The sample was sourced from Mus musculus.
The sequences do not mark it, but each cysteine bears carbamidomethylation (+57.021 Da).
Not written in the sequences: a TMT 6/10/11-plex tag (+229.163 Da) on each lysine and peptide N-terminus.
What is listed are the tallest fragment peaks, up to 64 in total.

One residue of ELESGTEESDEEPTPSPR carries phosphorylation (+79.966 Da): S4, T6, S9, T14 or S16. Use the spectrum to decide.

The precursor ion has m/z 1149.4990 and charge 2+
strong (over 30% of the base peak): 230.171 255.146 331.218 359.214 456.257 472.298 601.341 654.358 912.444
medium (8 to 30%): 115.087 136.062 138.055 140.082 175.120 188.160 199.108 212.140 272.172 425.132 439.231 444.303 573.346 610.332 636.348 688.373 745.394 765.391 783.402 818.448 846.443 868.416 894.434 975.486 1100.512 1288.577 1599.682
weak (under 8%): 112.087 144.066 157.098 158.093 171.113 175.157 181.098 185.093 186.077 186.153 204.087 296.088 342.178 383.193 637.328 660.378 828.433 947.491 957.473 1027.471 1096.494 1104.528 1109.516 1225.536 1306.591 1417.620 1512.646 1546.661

Modified at S9: ELESGTEES[Phospho]DEEPTPSPR. On the basis of b6 at 846.443, b7 at 975.486 and b8 at 1104.528, the site that fits is S9, not T6. b4 at 688.373, b5 at 745.394 and b7 at 975.486 can be matched with the modification on S9, but not with it on S4. A modification at S9 accounts for y6 at 654.358, y7 at 783.402 and y8 at 912.444, whereas one at T14 does not.

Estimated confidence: secure, 99%
Peak annotations:
mz,ion
112.087,imm R-NH3
157.098,PS-CO internal
158.093,y1-NH3
171.113,PT-CO internal
175.120,y1
181.098,PT-H2O internal
185.093,PS internal
199.108,PT internal
230.171,tag ion
255.146,y2-NH3
272.172,y2
331.218,a1
342.178,y3-NH3
359.214,b1
383.193,PTPS internal
439.231,y4-NH3
444.303,a2
456.257,y4
472.298,b2
573.346,a3
601.341,b3
636.348,y6-H2O
637.328,y6-NH3
654.358,y6
660.378,a4
688.373,b4
745.394,b5
765.391,y7-H2O
783.402,y7
818.448,a6
828.433,b6-H2O
846.443,b6
894.434,y8-H2O
912.444,y8
947.491,a7
957.473,b7-H2O
975.486,b7
1027.471,y9
1096.494,y10-H3PO4
1100.512,parent-H3PO4++
1104.528,b8
1225.536,y11-H3PO4
1288.577,b10-H3PO4
1417.620,b11-H3PO4
1512.646,y14-H3PO4
1546.661,b12-H3PO4
1599.682,y15-H3PO4